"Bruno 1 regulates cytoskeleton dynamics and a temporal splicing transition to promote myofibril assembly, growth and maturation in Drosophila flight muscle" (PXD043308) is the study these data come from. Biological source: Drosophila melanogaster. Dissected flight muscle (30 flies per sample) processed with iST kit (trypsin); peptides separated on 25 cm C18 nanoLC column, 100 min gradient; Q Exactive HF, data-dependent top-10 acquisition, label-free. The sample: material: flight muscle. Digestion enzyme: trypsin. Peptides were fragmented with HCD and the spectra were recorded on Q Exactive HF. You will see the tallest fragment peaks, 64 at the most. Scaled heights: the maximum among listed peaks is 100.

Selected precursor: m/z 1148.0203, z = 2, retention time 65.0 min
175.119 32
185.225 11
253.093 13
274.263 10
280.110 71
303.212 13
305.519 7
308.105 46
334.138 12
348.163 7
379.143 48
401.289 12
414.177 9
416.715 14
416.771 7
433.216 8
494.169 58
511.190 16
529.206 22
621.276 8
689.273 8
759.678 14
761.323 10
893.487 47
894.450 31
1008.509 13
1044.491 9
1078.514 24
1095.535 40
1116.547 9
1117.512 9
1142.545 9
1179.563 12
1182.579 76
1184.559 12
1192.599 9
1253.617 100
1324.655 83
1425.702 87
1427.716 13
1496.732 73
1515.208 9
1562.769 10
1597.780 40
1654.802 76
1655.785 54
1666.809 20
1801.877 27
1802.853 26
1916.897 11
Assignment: C[Carbamidomethyl]FADFGTATAASSDNSYQLLR
Match confidence: 0.99
Modified residues: carbamidomethylation on C1; Molecular formula: C98H147N27O35S; Calculated monoisotopic mass: 2294.0274 Da; Taxon: Drosophila melanogaster
Interpreted peaks: y11 1253.617; y13 1425.702; y12 1324.655; y10 1182.579; y16 1654.802; y14 1496.732; a2 280.110; b4 494.169; b3 379.143; y7 893.487; b2 308.105; y9 1095.535; y15 1597.780; y1 175.119; y17 1801.877; y9-NH3 1078.514; y8 1008.509; y3 401.289; FAD internal 334.138; y18 1916.897